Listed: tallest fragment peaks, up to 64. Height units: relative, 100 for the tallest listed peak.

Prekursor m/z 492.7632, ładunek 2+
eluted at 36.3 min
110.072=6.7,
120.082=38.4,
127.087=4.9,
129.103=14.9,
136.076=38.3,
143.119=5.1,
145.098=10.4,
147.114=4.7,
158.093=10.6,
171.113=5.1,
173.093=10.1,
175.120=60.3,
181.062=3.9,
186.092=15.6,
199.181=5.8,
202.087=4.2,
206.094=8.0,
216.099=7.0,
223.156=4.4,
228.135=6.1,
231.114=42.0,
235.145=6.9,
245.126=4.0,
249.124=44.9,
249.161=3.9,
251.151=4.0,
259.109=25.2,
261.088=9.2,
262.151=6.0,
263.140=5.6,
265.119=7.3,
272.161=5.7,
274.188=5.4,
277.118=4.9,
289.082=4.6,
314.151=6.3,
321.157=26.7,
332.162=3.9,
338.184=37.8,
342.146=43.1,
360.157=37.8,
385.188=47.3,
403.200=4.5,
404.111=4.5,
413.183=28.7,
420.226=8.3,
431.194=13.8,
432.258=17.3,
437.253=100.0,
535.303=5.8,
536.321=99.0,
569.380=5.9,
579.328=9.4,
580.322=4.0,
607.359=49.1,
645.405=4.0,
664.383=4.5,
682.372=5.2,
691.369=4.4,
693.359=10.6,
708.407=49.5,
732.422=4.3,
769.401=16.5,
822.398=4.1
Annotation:
175.120	y1
338.184	y2
437.253	y3
536.321	y4
607.359	y5
708.407	y6
277.118	b2
158.093	y1-NH3
321.157	y2-NH3
420.226	y3-NH3
259.109	b2-H2O
360.157	b3-H2O
431.194	b4-H2O
249.124	a2
143.119	int. AV-CO
145.098	int. TA-CO
171.113	int. AV
173.093	int. TA
235.145	int. VY-CO
263.140	int. VY
272.161	int. TAV
120.082	imm. F
136.076	imm. Y
Peptide candidates:
1) EFTAVVYR	0.99
Mods: none
Elemental formula: C46H69N11O13
Calculated mass: 983.5076 Da
Error: +4.3 ppm
Protein match: Intraflagellar transport protein 70B (IFT70B, Q8N4P2)
Species: Homo sapiens
Neutral mass: 983.512 Da
Order taken from the database: E1-F2

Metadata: Sampled organism(s): Homo sapiens. The spectra were recorded with HCD fragmentation.